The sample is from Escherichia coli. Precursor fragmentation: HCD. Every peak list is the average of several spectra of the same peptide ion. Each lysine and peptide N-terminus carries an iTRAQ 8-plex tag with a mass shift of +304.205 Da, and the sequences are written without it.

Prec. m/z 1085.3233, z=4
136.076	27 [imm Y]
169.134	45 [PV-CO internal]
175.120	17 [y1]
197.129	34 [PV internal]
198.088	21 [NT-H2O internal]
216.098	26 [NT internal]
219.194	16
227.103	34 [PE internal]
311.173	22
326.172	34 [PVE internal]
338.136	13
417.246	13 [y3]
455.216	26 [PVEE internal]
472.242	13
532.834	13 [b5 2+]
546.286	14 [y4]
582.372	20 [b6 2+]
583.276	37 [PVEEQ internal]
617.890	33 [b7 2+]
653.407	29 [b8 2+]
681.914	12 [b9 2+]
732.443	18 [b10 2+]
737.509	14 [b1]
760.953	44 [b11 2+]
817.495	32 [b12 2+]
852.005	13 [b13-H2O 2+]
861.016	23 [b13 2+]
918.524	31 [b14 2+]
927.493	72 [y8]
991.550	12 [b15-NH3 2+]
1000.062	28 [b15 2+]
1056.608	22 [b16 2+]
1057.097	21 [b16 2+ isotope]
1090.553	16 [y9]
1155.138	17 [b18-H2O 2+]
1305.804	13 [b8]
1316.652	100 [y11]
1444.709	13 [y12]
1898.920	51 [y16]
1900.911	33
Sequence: KGGVNVAAGTGISN[+0.9840]YINTIPVEEQPEYPGNLELER
Reliability: 95%
Elemental formula: C177[13C]14H305N49[15N]2O63 | Monoisotopic mass: 4337.2641 Da | Share of listed intensity explained: 91% | Cleavages seen: 21 of 34 | Source protein: Pyruvate dehydrogenase E1 component (aceE, P0AFG8) | Protein positions: 46-80 | Protein's organism: Escherichia coli | Order not fixed by the main ion series: G2-N5, N17-I19, P20-E23, P25-E26, P28-L31, L33-E34